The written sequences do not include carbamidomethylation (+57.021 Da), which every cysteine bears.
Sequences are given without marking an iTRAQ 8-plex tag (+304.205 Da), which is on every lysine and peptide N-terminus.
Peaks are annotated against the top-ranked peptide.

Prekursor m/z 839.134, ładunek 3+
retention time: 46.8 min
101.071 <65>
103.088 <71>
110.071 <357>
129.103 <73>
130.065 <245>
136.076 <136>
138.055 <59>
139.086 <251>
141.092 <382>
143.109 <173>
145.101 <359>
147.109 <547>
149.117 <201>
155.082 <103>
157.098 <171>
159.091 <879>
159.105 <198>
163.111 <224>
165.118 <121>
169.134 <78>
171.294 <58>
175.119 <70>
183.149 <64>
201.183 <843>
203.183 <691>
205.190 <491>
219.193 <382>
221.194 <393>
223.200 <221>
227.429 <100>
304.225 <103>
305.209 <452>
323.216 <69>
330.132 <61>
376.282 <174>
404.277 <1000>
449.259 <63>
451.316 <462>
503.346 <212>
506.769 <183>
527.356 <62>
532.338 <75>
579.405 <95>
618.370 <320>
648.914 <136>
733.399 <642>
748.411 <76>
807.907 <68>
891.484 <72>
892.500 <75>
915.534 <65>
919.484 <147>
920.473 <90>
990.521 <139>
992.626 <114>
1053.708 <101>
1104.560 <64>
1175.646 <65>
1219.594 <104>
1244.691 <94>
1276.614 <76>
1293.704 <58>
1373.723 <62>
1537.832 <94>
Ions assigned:
451.316 → y1
1053.708 → y4
527.356 → y4^2+
648.914 → y6^2+
404.277 → b1
503.346 → b2
618.370 → b3
733.399 → b4
919.484 → b5
990.521 → b6
1104.560 → b7
1219.594 → b8
1276.614 → b9
376.282 → a1
891.484 → a5
159.091 → imm W
305.209 → tag ion
Sequence: VVDDWANDGWGLKK, 0.99
Modified residues: only the fixed ones
Matched intensity: 37%
Bond coverage: 11 of 13
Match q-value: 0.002
Neutral mass: 2514.380 Da

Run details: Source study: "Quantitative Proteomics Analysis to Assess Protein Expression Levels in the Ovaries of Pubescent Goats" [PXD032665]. The sample was taken from Capra hircus. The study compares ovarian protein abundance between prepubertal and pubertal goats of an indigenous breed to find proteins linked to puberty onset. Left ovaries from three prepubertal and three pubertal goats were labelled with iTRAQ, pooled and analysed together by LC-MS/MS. Recorded for this sample: strain: Anhui white goat; material: ovary; itraq mix: prepubertal and pubertal ovaries. For digestion, trypsin was used. The data come from Q Exactive HF.